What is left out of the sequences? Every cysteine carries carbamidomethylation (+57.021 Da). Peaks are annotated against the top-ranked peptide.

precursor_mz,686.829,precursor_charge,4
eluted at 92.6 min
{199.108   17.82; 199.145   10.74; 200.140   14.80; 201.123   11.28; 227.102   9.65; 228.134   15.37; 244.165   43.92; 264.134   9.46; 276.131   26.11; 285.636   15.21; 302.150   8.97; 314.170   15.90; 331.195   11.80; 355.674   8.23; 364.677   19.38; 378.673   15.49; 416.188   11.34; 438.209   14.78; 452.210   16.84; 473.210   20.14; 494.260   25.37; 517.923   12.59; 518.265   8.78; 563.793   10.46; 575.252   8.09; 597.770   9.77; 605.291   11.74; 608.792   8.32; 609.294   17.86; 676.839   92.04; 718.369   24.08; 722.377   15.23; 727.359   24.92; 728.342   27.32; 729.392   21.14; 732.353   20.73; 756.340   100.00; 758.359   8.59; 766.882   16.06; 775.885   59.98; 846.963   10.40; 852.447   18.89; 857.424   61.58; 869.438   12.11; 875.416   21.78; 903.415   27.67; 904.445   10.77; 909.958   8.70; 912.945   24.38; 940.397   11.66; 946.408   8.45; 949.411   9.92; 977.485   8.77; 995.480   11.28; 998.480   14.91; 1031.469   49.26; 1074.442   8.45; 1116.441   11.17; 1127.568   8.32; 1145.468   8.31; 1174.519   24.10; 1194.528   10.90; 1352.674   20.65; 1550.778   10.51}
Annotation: int(PT) 199.108 | int(PE) 227.102 | y2 244.165 | b6++ 285.636 | y3-NH3 314.170 | y3 331.195 | b7++ 378.673 | b4 416.188 | b8++ 452.210 | b5 473.210 | y4 494.260 | y9++ 563.793 | b10++ 597.770 | y5 609.294 | y11++ 676.839 | y12-H2O++ 718.369 | y6 722.377 | y12++ 727.359 | a7 728.342 | b7 756.340 | y13-H2O++ 766.882 | y13++ 775.885 | y14++ 857.424 | y7 869.438 | a8 875.416 | b8 903.415 | y15-NH3++ 912.945 | y8 998.480 | b9 1031.469 | b10 1194.528 | y11 1352.674 | y13 1550.778
Possible sequences: {"SRGDGPWFQYPTPEKEFIDYSPK": "99%"}
Chemical formula: C128H178N30O38 | Calculated monoisotopic mass: 2743.2918 Da | Explained intensity: 68% | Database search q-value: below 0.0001 | Measured neutral mass: 2743.287 Da

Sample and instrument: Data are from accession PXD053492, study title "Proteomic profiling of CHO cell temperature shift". This one is from Cricetulus griseus. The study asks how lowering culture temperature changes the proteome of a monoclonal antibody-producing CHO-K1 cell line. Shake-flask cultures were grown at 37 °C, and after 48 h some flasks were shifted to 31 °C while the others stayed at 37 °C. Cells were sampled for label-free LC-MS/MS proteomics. Sample details: strain: CHO-K1 (monoclonal antibody producing); material: cells; medium: SFM-II; treatment: 37 °C (no shift). enzyme=trypsin. Measured on Orbitrap Eclipse (HCD).